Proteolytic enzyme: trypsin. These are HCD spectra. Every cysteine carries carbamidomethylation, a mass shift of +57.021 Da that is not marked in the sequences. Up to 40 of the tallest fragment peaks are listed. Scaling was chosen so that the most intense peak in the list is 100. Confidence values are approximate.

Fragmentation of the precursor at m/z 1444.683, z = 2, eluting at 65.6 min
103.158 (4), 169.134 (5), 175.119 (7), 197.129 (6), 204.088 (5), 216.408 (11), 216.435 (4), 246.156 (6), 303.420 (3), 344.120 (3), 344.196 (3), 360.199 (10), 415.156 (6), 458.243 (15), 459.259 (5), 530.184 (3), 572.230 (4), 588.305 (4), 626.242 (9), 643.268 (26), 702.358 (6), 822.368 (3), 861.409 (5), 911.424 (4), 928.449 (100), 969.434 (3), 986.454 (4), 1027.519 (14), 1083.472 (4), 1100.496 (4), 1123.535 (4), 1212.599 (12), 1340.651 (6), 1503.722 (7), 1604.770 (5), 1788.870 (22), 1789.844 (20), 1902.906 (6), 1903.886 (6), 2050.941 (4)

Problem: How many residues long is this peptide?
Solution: The peptide is 26 residues long.

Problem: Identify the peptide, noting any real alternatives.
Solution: DINDNAPVFNPSTYQGQVPENEVNAR
Probability: 99%

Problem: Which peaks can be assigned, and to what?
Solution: 928.449 y8, 643.268 b6, 1788.870 y16, 458.243 PVFN internal, 1027.519 y9, 1212.599 y11, 360.199 y3, 626.242 b6-NH3, 1503.722 y13, 175.119 y1, 702.358 y6, 197.129 PV internal, 1340.651 y12, 1902.906 y17, 415.156 NDNA internal, 246.156 y2, 1604.770 y14, 459.259 y4, 169.134 PV-CO internal, 911.424 y8-NH3, 1083.472 b10-NH3, 1100.496 b10, 588.305 y5, 986.454 b9, 572.230 b5, 1123.535 y20²⁺, 344.120 NDN internal, 969.434 b9-NH3, 822.368 b8-NH3, 344.196 PVF internal

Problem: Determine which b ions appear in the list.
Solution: b5, b6, b9 and b10.